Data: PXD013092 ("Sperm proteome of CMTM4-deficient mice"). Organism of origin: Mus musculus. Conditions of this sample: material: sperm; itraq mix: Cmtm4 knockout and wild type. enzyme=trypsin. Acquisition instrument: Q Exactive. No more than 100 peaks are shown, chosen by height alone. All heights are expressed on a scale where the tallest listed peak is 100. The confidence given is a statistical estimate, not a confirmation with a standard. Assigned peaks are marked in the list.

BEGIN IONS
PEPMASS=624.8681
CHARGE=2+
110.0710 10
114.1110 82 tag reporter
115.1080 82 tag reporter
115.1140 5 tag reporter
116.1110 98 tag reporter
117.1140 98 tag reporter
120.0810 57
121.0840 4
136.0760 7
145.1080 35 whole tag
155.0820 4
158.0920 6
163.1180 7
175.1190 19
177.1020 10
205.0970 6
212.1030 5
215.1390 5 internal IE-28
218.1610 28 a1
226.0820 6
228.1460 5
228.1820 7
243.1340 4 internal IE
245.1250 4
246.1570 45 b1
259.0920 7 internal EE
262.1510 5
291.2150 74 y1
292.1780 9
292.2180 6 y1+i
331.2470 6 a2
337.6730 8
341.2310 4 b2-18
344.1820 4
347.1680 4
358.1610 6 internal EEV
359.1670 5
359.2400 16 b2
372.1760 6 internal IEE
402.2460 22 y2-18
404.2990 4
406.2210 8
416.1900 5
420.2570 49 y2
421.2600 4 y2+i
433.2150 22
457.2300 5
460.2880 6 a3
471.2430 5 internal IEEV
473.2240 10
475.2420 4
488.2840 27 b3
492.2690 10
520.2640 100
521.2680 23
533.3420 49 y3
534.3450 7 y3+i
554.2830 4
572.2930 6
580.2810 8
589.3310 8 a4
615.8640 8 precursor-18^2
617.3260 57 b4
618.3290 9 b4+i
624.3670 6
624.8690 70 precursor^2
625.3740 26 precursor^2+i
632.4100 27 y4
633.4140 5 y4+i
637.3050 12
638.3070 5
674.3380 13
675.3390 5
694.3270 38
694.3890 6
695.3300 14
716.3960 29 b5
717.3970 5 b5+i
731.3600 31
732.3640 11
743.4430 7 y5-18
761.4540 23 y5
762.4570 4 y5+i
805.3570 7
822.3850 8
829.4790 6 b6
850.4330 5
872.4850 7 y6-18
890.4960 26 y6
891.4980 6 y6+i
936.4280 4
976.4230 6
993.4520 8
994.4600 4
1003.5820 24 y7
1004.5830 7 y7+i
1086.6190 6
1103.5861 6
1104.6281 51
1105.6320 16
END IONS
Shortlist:
- [iTRAQ4plex]-TIEEVIEK[iTRAQ4plex] (50%)
- [iTRAQ4plex]-TLEEVLEK[iTRAQ4plex] (50%)
The sequence fits with Ile and with Leu.
Observed mass: 1247.722 Da